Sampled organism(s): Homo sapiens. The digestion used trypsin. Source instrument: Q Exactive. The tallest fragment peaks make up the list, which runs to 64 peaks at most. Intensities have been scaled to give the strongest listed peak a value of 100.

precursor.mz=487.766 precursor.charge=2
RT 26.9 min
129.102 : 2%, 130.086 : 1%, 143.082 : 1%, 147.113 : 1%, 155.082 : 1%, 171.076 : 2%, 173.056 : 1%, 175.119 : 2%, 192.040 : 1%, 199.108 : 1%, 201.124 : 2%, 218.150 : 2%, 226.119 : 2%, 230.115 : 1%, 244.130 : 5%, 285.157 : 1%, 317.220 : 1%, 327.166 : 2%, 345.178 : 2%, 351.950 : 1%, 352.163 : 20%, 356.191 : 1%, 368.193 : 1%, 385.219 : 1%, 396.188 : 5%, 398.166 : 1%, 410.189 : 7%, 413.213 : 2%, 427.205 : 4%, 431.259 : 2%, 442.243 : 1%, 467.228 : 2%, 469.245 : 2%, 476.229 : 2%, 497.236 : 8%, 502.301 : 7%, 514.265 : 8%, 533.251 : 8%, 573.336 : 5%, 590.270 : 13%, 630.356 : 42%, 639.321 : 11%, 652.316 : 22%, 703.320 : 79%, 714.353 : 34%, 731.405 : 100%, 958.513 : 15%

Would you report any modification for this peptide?
Negative.

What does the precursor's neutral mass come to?
Multiplying (m/z − 1.00728) by 2 gives a neutral mass of 973.517 Da.

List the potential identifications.
SGVTGAANVAK (secure)

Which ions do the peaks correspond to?
y1-H2O (129.102) | y1-NH3 (130.086) | y1 (147.113) | y2-NH3 (201.124) | y2 (218.150) | b3-H2O (226.119) | int TGA (230.115) | b3 (244.130) | int ANV (285.157) | y3 (317.220) | b4-H2O (327.166) | b4 (345.178) | int AANV (356.191) | y4 (431.259) | y5 (502.301) | y6 (573.336) | y7 (630.356) | y8 (731.405)